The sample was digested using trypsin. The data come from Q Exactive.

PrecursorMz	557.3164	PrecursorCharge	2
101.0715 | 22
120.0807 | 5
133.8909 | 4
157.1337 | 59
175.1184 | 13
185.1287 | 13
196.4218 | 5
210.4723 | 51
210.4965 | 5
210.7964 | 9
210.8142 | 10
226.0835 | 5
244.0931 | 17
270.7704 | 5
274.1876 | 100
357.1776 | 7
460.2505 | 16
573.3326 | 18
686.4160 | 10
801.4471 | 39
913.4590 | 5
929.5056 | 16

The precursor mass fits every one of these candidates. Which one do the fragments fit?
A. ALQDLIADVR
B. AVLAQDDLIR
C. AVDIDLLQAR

A fits best.

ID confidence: secure
Interpreted peaks: 274.1876 [y2+], 157.1337 [a2+], 801.4471 [y7+], 101.0715 [imm(Q)], 573.3326 [y5+], 244.0931 [int(QD)], 460.2505 [y4+], 929.5056 [y8+], 185.1287 [b2+], 175.1184 [y1+], 686.4160 [y6+], 357.1776 [int(LQD)]